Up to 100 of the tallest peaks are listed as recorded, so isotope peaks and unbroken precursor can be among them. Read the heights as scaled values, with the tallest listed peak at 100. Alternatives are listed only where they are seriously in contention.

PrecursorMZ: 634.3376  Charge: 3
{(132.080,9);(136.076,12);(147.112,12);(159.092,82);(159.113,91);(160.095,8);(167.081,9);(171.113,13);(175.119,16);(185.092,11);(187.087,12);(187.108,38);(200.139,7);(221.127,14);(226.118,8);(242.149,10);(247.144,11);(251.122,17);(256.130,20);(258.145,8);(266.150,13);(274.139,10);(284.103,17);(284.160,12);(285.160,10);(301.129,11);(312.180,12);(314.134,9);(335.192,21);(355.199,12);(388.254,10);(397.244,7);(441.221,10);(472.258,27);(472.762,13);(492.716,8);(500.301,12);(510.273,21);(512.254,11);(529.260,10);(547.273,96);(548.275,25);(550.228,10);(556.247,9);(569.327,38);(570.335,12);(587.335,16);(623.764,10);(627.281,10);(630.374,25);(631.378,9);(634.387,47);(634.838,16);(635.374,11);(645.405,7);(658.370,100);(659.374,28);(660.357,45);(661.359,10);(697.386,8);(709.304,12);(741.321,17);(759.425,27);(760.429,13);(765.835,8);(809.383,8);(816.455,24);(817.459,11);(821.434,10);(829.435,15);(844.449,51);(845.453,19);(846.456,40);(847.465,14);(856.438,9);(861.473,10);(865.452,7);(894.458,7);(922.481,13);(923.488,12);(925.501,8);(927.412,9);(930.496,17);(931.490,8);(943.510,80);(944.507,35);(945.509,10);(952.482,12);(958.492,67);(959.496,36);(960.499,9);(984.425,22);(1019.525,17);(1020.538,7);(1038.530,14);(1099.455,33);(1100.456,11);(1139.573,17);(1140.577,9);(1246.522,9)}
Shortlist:
  RMLVSAWNPSVLPDTSK, 0.99
PTMs: none | Theoretical neutral mass: 1899.9877 Da | Error: +1.7 ppm | Explained intensity: 61% | Bond coverage: 11 of 16 | Precursor neutral mass: 1899.991 Da | Order taken from the database: R1-V4, P13-D14, T15-S16
What each peak is: 147.112 -> y1 | 335.192 -> y3 | 547.273 -> y5 | 274.139 -> y5++ | 660.357 -> y6 | 759.425 -> y7 | 846.456 -> y8 | 943.510 -> y9 | 472.258 -> y9++ | 500.301 -> b4 | 587.335 -> b5 | 658.370 -> b6 | 844.449 -> b7 | 958.492 -> b8 | 529.260 -> y5-H2O | 829.435 -> y8-NH3 | 925.501 -> y9-H2O | 569.327 -> b5-H2O | 630.374 -> a6 | 816.455 -> a7 | 930.496 -> a8 | 159.113 -> VS-CO internal | 167.081 -> PS-H2O internal | 185.092 -> PS internal | 187.108 -> VS internal | 258.145 -> VSA internal | 266.150 -> PSV-H2O internal | 284.160 -> PSV internal | 301.129 -> WN internal | 314.134 -> PDT internal | 397.244 -> PSVL internal | 472.762 -> y9++ M+1 | 548.275 -> y5 M+1 | 570.335 -> b5-H2O M+1 | 631.378 -> a6 M+1 | 659.374 -> b6 M+1 | 661.359 -> y6 M+1 | 760.429 -> y7 M+1 | 817.459 -> a7 M+1 | 845.453 -> b7 M+1 | 847.465 -> y8 M+1 | 944.507 -> y9 M+1 | 945.509 -> y9 M+2 | 959.496 -> b8 M+1 | 960.499 -> b8 M+2

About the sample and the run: Sample source (organism): Maribacter sp. MAR_2009_72. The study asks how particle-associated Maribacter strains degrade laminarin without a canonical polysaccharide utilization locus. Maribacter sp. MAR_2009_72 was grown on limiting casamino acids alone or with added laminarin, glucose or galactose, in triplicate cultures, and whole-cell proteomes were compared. The sample: strain: MAR_2009_72 (DSM 29384); material: cells; medium: HaHa_100V with 0.3 g/L casamino acids; treatment: galactose; dose: 2 g/L; time: harvest at OD600 0.25. Proteins were subjected to digestion with trypsin. MS instrument: Q Exactive HF | fragmentation: HCD.